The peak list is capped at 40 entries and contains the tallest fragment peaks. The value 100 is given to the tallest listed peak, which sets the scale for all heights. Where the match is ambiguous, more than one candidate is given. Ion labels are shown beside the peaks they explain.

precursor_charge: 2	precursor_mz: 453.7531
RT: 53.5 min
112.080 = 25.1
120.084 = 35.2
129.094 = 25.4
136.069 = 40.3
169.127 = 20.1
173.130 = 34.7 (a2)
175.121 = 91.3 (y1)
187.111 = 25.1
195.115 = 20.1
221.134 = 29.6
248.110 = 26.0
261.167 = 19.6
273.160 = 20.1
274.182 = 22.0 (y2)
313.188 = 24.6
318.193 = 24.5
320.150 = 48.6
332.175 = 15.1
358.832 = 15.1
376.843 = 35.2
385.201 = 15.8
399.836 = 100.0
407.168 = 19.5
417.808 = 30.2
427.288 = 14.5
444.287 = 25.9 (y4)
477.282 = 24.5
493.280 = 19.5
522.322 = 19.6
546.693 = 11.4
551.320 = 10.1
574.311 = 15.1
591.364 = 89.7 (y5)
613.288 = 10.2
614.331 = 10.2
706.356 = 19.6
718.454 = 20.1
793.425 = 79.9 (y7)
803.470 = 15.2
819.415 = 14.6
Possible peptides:
- LSDFGLVR [98%]
Modified residues: none; Calculated monoisotopic mass: 905.4971 Da; Mass error: -6.0 ppm; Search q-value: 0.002; Protein match: non-specific serine/threonine protein kinase (Cgl2175, Q8NNL8); Neutral mass: 905.492 Da

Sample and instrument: Taxon: Corynebacterium glutamicum ATCC 13032. Peptides were produced with trypsin as the protease. The instrument in this experiment was TripleTOF 6600.